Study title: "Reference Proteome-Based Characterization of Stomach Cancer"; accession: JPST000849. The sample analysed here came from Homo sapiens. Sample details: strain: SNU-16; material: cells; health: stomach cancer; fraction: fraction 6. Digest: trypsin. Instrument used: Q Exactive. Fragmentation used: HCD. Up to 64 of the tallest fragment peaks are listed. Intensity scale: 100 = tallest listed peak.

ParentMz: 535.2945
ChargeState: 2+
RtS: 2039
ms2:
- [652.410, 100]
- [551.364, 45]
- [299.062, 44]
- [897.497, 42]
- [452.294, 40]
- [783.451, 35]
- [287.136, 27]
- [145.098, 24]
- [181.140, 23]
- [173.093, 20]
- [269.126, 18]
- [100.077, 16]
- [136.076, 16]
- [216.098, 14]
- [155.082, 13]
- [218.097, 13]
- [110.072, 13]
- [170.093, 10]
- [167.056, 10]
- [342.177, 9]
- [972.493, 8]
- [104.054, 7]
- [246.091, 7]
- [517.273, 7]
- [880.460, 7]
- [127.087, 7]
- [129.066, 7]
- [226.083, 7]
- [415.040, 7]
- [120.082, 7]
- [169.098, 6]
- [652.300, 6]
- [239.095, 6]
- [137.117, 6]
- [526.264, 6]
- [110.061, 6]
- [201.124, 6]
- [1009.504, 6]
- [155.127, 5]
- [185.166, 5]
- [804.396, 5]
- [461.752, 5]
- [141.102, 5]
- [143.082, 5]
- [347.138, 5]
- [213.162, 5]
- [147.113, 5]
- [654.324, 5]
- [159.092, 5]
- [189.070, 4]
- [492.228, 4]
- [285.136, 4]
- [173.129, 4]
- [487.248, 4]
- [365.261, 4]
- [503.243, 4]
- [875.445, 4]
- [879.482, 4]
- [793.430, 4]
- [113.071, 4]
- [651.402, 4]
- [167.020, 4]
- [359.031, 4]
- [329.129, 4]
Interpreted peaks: imm M (104.054); a2 (145.098); b2-H2O (155.082); b2 (173.093); int TV-CO (173.129); y1 (181.140); int TV (201.124); int TN (216.098); int NM-CO (218.097); int NM (246.091); b3-H2O (269.126); b3 (287.136); int TNM-H2O (329.129); int TNM (347.138); y3 (365.261); y4 (452.294); y5 (551.364); y6 (652.410); y7 (783.451); y8-H2O (879.482); y8-NH3 (880.460); y8 (897.497)
Best candidate: ATNMTVSAIR[Label:13C(6)]
Certainty: 99%
Modified residues: a heavy SILAC label on R10 | Share of listed intensity explained: 60% | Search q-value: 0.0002 | Observed mass: 1068.574 Da | Stretches of unproven order: A1-T2, A8-I9